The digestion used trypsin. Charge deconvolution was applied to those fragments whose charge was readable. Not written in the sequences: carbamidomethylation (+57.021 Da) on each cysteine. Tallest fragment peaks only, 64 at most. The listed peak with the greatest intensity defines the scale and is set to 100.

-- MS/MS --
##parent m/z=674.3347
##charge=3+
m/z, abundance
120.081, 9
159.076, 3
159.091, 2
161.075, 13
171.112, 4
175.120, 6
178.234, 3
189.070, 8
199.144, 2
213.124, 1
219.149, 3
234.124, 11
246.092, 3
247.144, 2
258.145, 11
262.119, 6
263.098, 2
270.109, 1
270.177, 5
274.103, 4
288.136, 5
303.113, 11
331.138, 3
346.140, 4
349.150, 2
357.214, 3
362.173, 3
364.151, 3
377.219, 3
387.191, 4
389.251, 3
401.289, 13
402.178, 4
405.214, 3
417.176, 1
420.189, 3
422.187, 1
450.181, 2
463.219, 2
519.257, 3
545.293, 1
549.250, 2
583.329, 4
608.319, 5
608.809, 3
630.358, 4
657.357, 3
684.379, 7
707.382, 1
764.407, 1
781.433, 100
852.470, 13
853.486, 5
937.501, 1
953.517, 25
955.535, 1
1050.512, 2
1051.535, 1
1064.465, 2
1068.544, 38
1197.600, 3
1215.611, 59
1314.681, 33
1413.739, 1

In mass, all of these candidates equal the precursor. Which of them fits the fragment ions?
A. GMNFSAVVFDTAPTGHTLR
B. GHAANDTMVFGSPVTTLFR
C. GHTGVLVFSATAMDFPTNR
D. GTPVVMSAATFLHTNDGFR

Answer: A
Matched b and y ions per candidate: 15 for A, 1 for B, 1 for C and 3 for D.

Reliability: near certain, 99%
Peak assignments: 781.433 (y7+); 1215.611 (y11+); 1068.544 (y10+); 1314.681 (y12+); 953.517 (y9+); 161.075 (a2+); 852.470 (y8+); 303.113 (b3+); 258.145 (int. SAV); 234.124 (int. NF-CO); 120.081 (F immonium); 189.070 (b2+); 684.379 (y6+); 175.120 (y1+); 262.119 (int. NF); 346.140 (int. FDT-H2O); 171.112 (int. AV); 583.329 (y5+); 357.214 (int. SAVV); 389.251 (y3+); 364.151 (int. FDT); 362.173 (int. VFD); 246.092 (int. MN); 420.189 (int. NFSA); 1197.600 (y11-H2O+); 219.149 (int. VF-CO); 331.138 (int. NFS-H2O); 405.214 (int. FSAV); 159.076 (int. SA); 247.144 (int. VF); 199.144 (int. VV); 450.181 (b4+); 463.219 (int. VFDT); 349.150 (int. NFS); 707.382 (y13++); 764.407 (y7-NH3+); 422.187 (a4+); 1413.739 (y13+)